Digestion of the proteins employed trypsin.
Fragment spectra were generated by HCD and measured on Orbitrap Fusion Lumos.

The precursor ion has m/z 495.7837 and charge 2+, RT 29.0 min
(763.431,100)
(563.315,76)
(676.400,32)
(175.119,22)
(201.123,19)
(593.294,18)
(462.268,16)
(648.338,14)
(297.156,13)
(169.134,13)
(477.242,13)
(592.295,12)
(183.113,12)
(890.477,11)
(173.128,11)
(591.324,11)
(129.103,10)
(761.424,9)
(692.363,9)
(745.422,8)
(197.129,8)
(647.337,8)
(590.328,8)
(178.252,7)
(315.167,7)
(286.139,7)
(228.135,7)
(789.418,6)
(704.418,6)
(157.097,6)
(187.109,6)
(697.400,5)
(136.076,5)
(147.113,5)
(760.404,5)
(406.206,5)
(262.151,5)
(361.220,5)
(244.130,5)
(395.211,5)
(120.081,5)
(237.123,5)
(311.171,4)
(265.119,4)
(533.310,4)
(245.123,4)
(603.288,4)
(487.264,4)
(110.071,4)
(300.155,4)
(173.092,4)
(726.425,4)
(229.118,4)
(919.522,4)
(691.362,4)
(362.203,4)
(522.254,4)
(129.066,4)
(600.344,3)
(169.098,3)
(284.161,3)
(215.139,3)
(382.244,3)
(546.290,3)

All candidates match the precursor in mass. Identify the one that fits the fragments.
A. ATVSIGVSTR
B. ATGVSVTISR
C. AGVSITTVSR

Answer: C

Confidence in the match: 99%
Fragment annotation: {"y_7": 763.431, "y_5": 563.315, "y_6": 676.400, "y_1": 175.119, "int(SI)": 201.123, "y_4": 462.268, "b_4-18": 297.156, "int(SI-18)": 183.113, "int(SI-28)": 173.128, "y_7-18": 745.422, "int(IT-18)": 197.129, "b_4": 315.167, "b_3": 228.135, "int(VS)": 187.109, "y_2": 262.151, "y_3": 361.220, "int(GVS)": 244.130, "y_2-17": 245.123, "y_9": 919.522, "b_2": 129.066, "int(VS-18)": 169.098, "int(IT)": 215.139, "y_5-17": 546.290}
Probably mixed in: VGELLAGSSR/2 at m/z 494.77, with b_2 157.097, b_3 286.139, y_4 406.206, y_5 477.242, y_6 590.328